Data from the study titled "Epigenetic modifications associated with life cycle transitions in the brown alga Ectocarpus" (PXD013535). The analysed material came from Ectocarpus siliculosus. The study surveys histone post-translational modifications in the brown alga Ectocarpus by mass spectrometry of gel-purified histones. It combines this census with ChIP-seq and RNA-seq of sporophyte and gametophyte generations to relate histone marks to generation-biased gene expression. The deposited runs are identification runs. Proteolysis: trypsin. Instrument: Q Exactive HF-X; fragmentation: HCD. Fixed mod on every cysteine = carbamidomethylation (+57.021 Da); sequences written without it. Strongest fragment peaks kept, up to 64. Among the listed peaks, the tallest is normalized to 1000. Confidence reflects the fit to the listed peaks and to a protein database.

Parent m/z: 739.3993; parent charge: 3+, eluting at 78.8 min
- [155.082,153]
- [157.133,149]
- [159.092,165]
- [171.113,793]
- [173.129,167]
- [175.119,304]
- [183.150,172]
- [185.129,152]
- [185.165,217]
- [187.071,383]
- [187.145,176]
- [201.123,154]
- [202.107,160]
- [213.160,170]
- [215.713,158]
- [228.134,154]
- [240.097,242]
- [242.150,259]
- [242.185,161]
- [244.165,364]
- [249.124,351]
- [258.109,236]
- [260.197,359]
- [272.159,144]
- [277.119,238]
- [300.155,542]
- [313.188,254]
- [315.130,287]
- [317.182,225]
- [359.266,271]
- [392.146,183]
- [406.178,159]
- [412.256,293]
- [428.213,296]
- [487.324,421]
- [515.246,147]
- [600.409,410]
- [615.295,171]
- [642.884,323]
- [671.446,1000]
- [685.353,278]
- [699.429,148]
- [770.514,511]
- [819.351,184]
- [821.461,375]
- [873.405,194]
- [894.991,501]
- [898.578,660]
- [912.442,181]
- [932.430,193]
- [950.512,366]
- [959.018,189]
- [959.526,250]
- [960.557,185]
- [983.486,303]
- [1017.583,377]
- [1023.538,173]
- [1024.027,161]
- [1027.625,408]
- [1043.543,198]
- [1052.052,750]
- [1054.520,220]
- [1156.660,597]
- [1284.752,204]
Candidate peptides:
#1 LGEQFDELKEEGAVAIQVIK 99%
Calculated monoisotopic mass: 2215.1736 Da; Mass error: +1.1 ppm; Share of listed intensity explained: 71%; Cleavages seen: 15 of 19; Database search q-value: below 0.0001; Taxon: Ectocarpus siliculosus; Order taken from the database: D6-E7, G12-A13, I19-K20
Marked peaks: 671.446 [y6]; 171.113 [b2]; 1052.052 [y19 2+]; 898.578 [y9]; 1156.660 [y11]; 300.155 [b3]; 770.514 [y7]; 894.991 [y16 2+]; 487.324 [y4]; 600.409 [y5]; 187.071 [int GE]; 821.461 [y15 2+]; 950.512 [y17-NH3 2+]; 244.165 [y4 2+]; 260.197 [y2]; 642.884 [y12 2+]; 428.213 [b4]; 412.256 [int VAIQ]; 315.130 [int GEQ]; 359.266 [y3]; 242.150 [int IQ]; 313.188 [int AIQ]; 959.526 [y17 2+ iso1]; 240.097 [int EQ-H2O]; 258.109 [int EQ]; 185.165 [int VI-CO]; 1284.752 [y12]; 1043.543 [y19-NH3 2+]; 932.430 [b8]; 959.018 [y17 2+]; 819.351 [b7]; 392.146 [int FDE]; 1023.538 [y18 2+]; 213.160 [int VI]; 242.185 [y2-H2O]; 228.134 [int QV]; 185.129 [int AI]; 157.133 [int AI-CO]; 272.159 [a3]